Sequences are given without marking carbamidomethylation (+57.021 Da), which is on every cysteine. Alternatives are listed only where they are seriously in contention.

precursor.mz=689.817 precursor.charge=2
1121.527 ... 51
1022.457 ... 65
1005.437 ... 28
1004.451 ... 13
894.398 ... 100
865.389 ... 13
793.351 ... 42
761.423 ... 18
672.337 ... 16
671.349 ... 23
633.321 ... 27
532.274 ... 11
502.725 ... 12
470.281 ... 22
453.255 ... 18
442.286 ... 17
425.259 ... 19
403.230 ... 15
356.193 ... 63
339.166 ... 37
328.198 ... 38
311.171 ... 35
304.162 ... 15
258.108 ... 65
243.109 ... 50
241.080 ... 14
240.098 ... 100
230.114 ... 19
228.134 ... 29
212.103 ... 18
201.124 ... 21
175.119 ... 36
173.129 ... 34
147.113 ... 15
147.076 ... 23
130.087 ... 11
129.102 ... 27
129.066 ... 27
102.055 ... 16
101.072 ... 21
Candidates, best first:
1. EQVQTCTEVER (high)
Modifications: only the fixed ones; Explained intensity: 64%; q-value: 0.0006; Protein: Uncharacterized protein (GL50803_0017249, A8BAF5); Taxon: Giardia intestinalis; Order taken from the database: E1-Q2
Peak identities:
894.40	y(7)
240.10	b(2)-H2O
1022.46	y(8)
258.11	b(2)
356.19	int(QVQ)
1121.53	y(9)
793.35	y(6)
339.17	b(3)-H2O
175.12	y(1)
228.13	int(QV)
1005.44	y(8)-NH3
633.32	y(5)
101.07	imm(Q)
230.11	a(2)
102.06	a(1)
304.16	y(2)
403.23	y(3)
241.08	b(2)-NH3
1004.45	y(8)-H2O
502.73	y(8)-H2O++
532.27	y(4)

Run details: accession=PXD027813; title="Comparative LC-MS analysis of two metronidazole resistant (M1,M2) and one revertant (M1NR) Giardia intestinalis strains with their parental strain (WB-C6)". Source organism: Giardia lamblia ATCC 50803. Sample conditions: material: trophozoite cells; medium: TYI-S-33; strain: WB-C6; genotype: parental, metronidazole sensitive. Protease: trypsin. Peptides were fragmented with HCD and the spectra were recorded on Q Exactive Plus.